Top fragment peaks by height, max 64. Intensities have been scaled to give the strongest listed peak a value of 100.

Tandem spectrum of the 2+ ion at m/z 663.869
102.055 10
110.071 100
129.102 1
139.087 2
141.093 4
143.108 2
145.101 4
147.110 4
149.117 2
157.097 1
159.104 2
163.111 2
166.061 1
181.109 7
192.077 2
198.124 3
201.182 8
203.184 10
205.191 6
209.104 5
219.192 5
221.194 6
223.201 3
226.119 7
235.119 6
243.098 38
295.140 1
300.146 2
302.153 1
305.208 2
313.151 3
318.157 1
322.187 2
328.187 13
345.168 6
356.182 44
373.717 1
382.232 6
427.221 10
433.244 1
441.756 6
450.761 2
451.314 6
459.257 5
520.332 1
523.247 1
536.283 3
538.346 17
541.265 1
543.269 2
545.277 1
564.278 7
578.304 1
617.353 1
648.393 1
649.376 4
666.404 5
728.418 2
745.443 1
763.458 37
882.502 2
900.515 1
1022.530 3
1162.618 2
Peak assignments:
Imm-H 110.07
b3 356.18
b2 243.10
y4 763.46
y2 538.35
a3 328.19
b4 427.22
Imm-E 102.06
int. PQ 226.12
int. AH-CO 181.11
b5 564.28
y1 451.31
y4^2+ 382.23
int. HP 235.12
y5-H2O^2+ 441.76
y3 666.40
int. AH 209.10
y3-NH3 649.38
int. PQS 313.15
a5 536.28
int. PQ-CO 198.12
intact tag 305.21
y5-H2O 882.50
int. LAH 322.19
y5^2+ 450.76
y4-NH3^2+ 373.72
y4-H2O 745.44
y3-H2O 648.39
y5 900.52
y2-H2O 520.33
int. PQS-H2O 295.14
Possible sequences: {"[+42.0106]-AELAHPQSK[+304.2054]": "secure"}
Molecular formula: C51[13C]7H95N16[15N]O18; Theoretical neutral mass: 1325.7246 Da; Cleavages seen: 7 of 8; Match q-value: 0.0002; Observed mass: 1325.723 Da; Order not shown by the fragments: A1-E2

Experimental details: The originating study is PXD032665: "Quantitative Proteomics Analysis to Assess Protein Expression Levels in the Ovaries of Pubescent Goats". The sample analysed here came from Capra hircus. Ovarian proteins extracted, trypsin digested, iTRAQ labelled and pooled; Easy-nLC 1200 C18 nano-LC (60 min gradient) coupled to Orbitrap Exploris 480, nano-ESI positive, data-dependent acquisition with HCD. Conditions of this sample: strain: Anhui white goat; material: ovary; itraq mix: prepubertal and pubertal ovaries. Protease for the digest: trypsin.